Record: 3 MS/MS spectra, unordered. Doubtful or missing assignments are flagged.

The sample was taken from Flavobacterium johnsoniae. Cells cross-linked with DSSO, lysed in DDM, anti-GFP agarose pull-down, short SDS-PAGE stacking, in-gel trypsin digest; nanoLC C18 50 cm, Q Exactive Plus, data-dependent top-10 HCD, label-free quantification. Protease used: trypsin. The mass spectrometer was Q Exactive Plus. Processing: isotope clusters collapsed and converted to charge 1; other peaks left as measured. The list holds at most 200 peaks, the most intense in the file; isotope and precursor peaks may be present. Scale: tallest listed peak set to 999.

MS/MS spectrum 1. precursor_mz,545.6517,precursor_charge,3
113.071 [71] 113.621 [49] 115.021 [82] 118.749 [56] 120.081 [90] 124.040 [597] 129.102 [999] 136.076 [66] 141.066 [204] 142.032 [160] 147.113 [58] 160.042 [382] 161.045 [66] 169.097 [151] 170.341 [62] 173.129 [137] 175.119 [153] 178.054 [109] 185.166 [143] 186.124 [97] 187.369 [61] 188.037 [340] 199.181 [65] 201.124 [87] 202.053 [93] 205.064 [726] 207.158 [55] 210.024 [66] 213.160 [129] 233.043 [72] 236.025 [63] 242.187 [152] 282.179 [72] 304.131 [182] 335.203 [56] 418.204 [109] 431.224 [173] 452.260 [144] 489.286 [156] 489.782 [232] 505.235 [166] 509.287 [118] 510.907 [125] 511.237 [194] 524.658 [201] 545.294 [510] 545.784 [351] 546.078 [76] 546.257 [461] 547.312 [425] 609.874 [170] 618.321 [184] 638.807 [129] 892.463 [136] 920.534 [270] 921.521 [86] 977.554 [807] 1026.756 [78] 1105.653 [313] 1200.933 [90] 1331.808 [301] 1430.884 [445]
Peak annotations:
129.10: y1-H2O
141.07: b2-CH4SO
147.11: y1
201.12: y2-NH3
205.06: b2
304.13: b3
489.29: y9++
509.29: y4
609.87: y11++
977.55: y9
1105.65: y10
1331.81: y12
1430.88: y13
Leading candidate: GM[Oxidation]VIIKPGSVKPH[Carbamidomethyl]AK (very low); GM[Oxidation]VIIKPGSVK[Carbamidomethyl]PHAK (very low)
Same sequence; the site is what is uncertain.
Measured neutral mass: 1633.933 Da

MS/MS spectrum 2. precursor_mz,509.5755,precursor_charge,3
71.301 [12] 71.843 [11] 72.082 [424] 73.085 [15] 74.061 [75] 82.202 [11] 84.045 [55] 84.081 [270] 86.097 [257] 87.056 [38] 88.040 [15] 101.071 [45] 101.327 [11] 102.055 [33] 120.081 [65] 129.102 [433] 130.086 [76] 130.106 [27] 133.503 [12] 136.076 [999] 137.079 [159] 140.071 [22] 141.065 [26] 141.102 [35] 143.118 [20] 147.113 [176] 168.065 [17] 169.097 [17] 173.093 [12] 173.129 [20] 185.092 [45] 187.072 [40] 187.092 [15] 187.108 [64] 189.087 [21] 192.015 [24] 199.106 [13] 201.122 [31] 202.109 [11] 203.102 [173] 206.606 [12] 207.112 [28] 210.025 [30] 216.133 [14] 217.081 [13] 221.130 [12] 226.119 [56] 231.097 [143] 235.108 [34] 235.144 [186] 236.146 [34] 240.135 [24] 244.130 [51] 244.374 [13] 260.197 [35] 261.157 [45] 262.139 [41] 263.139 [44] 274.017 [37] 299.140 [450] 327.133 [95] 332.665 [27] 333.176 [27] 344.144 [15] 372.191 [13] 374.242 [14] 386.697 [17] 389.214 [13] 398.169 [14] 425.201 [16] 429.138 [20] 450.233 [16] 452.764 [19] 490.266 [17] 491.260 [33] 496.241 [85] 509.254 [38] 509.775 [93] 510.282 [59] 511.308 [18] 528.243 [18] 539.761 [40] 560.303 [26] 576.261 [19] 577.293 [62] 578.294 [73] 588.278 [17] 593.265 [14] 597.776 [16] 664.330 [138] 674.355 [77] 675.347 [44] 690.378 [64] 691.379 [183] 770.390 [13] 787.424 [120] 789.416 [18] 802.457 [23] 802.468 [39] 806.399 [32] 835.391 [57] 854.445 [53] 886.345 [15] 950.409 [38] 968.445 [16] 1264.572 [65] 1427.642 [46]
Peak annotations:
72.08: Imm-V
73.09: Imm-V 13C
74.06: y1++
84.08: Imm-K-NH3
87.06: Imm-N
88.04: Imm-D
129.10: y1-H2O
130.09: y1-NH3
130.11: y1-H2O 13C
136.08: Imm-Y
137.08: Imm-Y 13C
147.11: y1
235.14: a2
236.15: a2 13C
240.14: int(PAA)
244.13: y2-H2O
262.14: y2
263.14: b2
332.67: y6++
425.20: y3
496.24: y4
539.76: y10++
577.29: b5
588.28: y11-H2O++
664.33: y6
835.39: y8
950.41: y9
1264.57: y12
1427.64: y13
Leading candidate: VYADKDGNPAAYS[Formyl]K (fairly high)
Precursor error: -0.1 ppm
Backbone bonds with an ion: 10 of 13
Protein match: Dipeptidyl-peptidase (SAMN05444388_103407, A0A1M5LBB3)
Organism: Flavobacterium johnsoniae
Measured neutral mass: 1525.705 Da

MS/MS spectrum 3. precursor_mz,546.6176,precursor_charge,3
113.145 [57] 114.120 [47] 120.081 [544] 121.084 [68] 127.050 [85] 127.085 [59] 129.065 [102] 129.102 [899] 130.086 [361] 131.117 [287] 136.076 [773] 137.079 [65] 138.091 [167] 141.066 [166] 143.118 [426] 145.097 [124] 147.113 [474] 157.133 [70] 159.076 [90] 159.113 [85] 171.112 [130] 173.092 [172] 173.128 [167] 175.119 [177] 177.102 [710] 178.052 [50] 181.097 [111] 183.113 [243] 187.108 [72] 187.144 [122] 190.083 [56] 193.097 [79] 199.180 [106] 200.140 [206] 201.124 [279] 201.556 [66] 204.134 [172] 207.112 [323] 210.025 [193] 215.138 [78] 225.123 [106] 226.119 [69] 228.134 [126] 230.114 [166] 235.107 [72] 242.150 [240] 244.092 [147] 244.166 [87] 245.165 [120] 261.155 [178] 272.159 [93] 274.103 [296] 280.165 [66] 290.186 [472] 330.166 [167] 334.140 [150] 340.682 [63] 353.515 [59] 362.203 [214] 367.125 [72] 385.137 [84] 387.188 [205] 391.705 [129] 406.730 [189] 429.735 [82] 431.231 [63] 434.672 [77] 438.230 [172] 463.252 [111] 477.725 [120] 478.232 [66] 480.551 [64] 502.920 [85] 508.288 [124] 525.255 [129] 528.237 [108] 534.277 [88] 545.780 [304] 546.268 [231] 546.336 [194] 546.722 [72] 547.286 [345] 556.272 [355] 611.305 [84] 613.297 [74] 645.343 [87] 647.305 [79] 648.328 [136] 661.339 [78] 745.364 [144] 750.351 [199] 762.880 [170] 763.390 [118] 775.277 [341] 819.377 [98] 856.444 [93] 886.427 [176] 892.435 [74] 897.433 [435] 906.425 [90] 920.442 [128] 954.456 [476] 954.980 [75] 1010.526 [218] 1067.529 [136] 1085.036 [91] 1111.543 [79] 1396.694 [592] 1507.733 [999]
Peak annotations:
129.10: y1-H2O
130.09: y1-NH3
136.08: Imm-Y
137.08: Imm-Y 13C
138.09: y2++
147.11: y1
225.12: b2-NH3
242.15: b2
330.17: int(TDL)
438.23: y3
477.73: y7++
534.28: y8++
648.33: y10++
762.88: y12++
954.46: y7
1067.53: y8
1396.69: y11
1507.73: y12-NH3
Leading candidate: IQTDLISEKD[Carbamidomethyl]YQK (very low); IQTDLISE[Carbamidomethyl]KDYQK (very low); IQTDLISEK[Carbamidomethyl]DYQK (very low)
Same sequence; the site is what is uncertain.
Measured neutral mass: 1636.831 Da